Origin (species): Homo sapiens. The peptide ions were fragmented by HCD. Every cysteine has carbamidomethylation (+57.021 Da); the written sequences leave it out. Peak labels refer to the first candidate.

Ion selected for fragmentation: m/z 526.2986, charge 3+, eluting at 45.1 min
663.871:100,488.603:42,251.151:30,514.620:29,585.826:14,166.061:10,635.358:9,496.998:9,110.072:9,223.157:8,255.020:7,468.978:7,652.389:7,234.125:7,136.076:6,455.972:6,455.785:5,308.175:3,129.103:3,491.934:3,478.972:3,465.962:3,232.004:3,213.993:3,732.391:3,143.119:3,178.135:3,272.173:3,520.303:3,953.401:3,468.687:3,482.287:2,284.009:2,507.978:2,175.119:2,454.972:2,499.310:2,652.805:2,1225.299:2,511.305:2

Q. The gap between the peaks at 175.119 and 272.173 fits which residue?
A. The residue matching the gap of 97.054 is proline (P), residue mass 97.053.

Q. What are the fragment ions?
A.
663.871 y12++
488.603 y13+++
251.151 b2+
585.826 y10++
635.358 y11++
110.072 imm. H
223.157 a2+
652.389 y6-NH3+
455.785 y8++
308.175 b3+
732.391 y13++
272.173 y2+
520.303 y9++
482.287 y4-NH3+
175.119 y1+
499.310 y4+
511.305 y9-H2O++

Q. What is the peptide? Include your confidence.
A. {"LHGVMEQLGIARPR": "99%"}